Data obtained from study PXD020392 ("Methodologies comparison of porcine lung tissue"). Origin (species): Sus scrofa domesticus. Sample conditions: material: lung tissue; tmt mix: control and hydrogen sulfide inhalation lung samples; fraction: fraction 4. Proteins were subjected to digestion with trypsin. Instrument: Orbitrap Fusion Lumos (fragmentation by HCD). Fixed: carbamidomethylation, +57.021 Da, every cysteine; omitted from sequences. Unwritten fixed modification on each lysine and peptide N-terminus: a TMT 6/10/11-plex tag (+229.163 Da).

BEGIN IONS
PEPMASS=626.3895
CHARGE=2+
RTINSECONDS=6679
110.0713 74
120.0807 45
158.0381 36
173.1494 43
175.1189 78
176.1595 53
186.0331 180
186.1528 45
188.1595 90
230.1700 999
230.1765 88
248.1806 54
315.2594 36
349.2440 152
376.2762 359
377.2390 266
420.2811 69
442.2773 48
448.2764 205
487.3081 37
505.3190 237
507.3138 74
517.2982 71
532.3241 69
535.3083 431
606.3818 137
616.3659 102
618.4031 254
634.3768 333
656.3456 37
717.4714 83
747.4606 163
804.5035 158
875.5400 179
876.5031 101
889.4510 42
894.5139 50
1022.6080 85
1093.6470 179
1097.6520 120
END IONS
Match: FASVIEK (very high, 99%)
Chemical formula: C53[13C]8H100N10[15N]2O15
Intensity explained: 76%
Backbone bonds with an ion: 6 of 6
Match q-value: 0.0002
Order not shown by the fragments: none
Fragment assignments: 120.0807 imm(F) | 230.1700 tag ion | 349.2440 a_1 | 376.2762 y_1 | 377.2390 b_1 | 420.2811 a_2 | 448.2764 b_2 | 487.3081 y_2-H2O | 505.3190 y_2 | 507.3138 a_3 | 517.2982 b_3-H2O | 535.3083 b_3 | 606.3818 a_4 | 616.3659 b_4-H2O | 618.4031 y_3 | 634.3768 b_4 | 717.4714 y_4 | 747.4606 b_5 | 804.5035 y_5 | 875.5400 y_6 | 876.5031 b_6